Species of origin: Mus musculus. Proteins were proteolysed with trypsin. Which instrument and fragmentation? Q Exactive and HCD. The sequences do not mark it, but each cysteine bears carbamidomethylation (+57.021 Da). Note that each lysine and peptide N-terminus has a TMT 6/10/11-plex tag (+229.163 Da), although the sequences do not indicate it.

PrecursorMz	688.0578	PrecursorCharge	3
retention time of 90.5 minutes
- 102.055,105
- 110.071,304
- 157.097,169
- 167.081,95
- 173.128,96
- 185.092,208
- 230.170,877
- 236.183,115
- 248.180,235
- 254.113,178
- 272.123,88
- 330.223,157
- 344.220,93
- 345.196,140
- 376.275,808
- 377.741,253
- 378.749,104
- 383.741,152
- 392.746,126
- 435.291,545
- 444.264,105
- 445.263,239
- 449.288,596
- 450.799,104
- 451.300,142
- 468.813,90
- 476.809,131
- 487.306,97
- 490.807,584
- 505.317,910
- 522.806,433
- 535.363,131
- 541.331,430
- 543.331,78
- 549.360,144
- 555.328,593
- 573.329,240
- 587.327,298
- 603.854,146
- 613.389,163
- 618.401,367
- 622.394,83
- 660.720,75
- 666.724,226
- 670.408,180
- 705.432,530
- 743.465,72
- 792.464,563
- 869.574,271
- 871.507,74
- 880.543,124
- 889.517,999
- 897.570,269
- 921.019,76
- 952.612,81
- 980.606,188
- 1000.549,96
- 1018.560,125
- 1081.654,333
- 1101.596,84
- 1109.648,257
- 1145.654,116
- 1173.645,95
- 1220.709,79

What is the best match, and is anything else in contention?
1. RITSPLM[+15.9949]EPSSIEK, probability 99%

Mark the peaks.
m/z 376.275: y1
m/z 505.317: y2
m/z 618.401: y3
m/z 705.432: y4
m/z 792.464: y5
m/z 889.517: y6
m/z 445.263: y6(2+)
m/z 1018.560: y7
m/z 344.220: b4(2+)
m/z 392.746: b5(2+)
m/z 897.570: b6
m/z 449.288: b6(2+)
m/z 522.806: b7(2+)
m/z 1173.645: b8
m/z 587.327: b8(2+)
m/z 487.306: y2-H2O
m/z 871.507: y6-H2O
m/z 1000.549: y7-H2O
m/z 1101.596: y8-CH4SO
m/z 670.408: b4-NH3
m/z 383.741: b5-H2O(2+)
m/z 880.543: b6-NH3
m/z 980.606: b7-CH4SO
m/z 1109.648: b8-CH4SO
m/z 869.574: a6
m/z 1145.654: a8
m/z 666.724: precursor-CH4SO(3+)
m/z 157.097: int SP-CO
m/z 167.081: int SP-H2O
m/z 185.092: int SP
m/z 254.113: int PSS-H2O
m/z 272.123: int PSS
m/z 102.055: imm(E)
m/z 230.170: cleaved tag

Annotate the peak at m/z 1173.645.
Ion: b8. m/z: 1173.645. Corresponds to the first 8 residues (RITSPLME), charge 1+.

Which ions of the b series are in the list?
b4, b5, b6, b7 and b8.